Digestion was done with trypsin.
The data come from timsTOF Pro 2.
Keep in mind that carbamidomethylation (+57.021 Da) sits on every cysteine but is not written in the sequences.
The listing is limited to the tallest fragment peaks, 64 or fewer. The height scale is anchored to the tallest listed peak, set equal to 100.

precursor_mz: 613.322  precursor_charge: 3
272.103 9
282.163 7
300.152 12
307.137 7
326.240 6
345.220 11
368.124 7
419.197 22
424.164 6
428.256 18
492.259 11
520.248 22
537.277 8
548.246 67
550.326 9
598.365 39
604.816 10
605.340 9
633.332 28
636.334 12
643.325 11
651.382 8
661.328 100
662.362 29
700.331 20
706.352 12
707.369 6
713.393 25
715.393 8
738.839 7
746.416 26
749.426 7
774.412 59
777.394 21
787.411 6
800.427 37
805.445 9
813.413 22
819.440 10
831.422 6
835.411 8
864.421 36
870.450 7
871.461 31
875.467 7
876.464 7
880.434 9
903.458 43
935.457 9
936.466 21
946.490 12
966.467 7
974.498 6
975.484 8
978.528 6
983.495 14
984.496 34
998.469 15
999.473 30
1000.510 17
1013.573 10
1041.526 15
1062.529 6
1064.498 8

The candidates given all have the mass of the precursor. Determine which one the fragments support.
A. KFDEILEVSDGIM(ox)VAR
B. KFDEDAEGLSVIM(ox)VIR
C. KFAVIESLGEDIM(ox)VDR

A

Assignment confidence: 0.99
Fragment ions:
  345.220 y(3)
  492.259 y(4)
  605.340 y(5)
  662.362 y(6)
  777.394 y(7)
  864.421 y(8)
  520.248 b(4)
  633.332 b(5)
  746.416 b(6)
  875.467 b(7)
  598.365 y(6)-CH4SO
  713.393 y(7)-CH4SO
  800.427 y(8)-CH4SO
  738.839 b(13)-NH3^2